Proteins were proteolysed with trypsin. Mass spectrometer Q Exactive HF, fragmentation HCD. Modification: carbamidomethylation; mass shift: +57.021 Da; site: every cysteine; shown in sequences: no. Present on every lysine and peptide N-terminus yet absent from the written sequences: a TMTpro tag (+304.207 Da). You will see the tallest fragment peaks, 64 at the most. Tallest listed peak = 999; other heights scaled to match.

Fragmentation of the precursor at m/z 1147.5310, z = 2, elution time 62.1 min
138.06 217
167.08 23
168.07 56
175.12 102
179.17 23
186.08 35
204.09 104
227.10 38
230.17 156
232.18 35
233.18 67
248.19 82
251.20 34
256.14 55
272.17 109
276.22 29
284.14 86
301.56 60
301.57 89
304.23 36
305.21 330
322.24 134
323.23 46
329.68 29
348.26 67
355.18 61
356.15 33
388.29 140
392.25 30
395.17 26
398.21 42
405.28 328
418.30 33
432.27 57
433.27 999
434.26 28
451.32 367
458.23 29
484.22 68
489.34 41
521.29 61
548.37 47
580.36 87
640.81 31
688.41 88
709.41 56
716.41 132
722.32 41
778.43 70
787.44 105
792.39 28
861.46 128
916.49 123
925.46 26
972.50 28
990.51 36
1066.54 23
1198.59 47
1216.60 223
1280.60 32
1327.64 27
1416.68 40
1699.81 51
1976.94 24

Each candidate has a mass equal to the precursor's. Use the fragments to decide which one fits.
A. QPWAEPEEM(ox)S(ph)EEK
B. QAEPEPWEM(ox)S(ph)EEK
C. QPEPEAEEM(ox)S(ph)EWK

The answer is A. How many b and y ions does each candidate match? 7 for A, 4 for B and 2 for C.

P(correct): 99%
Peak assignments: 451.32 = y1, 580.36 = y2, 709.41 = y3, 433.27 = b1, 716.41 = b3, 787.44 = b4, 916.49 = b5, 778.43 = y4-H3PO4, 925.46 = y5-H3PO4, 1280.60 = y8-H3PO4, 640.81 = y8-H3PO4(2+), 405.28 = a1, 688.41 = a3, 227.10 = int. EP, 256.14 = int. PW-CO, 284.14 = int. PW, 355.18 = int. PWA, 356.15 = int. EPE, 484.22 = int. PWAE, 305.21 = whole tag